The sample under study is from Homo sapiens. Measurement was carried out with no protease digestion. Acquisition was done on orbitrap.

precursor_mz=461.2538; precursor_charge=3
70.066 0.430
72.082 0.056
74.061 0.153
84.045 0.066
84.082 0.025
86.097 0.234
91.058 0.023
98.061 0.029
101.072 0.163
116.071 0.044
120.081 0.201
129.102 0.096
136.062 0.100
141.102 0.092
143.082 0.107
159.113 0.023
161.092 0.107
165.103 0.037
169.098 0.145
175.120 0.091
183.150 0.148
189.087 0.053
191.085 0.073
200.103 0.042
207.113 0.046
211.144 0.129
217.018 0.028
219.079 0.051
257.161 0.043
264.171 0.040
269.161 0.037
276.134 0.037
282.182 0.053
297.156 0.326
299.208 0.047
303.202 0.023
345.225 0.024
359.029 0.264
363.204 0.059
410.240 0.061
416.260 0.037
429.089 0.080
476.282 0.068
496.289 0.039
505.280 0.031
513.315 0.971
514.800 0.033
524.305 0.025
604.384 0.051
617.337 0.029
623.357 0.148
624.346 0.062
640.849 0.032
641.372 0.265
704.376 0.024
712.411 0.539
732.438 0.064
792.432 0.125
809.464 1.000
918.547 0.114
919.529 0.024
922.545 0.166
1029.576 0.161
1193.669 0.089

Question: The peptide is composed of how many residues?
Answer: 12 residues in total.

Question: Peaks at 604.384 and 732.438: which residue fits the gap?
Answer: Here the gap is 128.054, a match for glutamine (Q) with its residue mass of 128.059.

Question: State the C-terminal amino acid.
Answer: Arginine (R).

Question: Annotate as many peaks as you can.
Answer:
86.097: imm. L/I
120.081: imm. F
101.072: imm. Q
1029.576: y9-NH3
74.061: a1
918.547: y8
161.092: a2
175.120: y1
1193.669: y10
476.282: y4
84.045: imm. Q-NH3
732.438: y6
363.204: y3
72.082: imm. V
189.087: b2
604.384: y5
416.260: y7(2+)
514.800: y9-H2O(2+)
640.849: y11(2+)
84.082: imm. K-NH3

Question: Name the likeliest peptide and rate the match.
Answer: TSFQSVQKITSR
Confidence in the match: confident
Probable second peptide in the scan: LPAQPAGLR (2+), giving b2 211.144, b3 282.182, y3 345.225, b4 410.240, y5 513.315, y6 641.372, y7 712.411, y8 809.464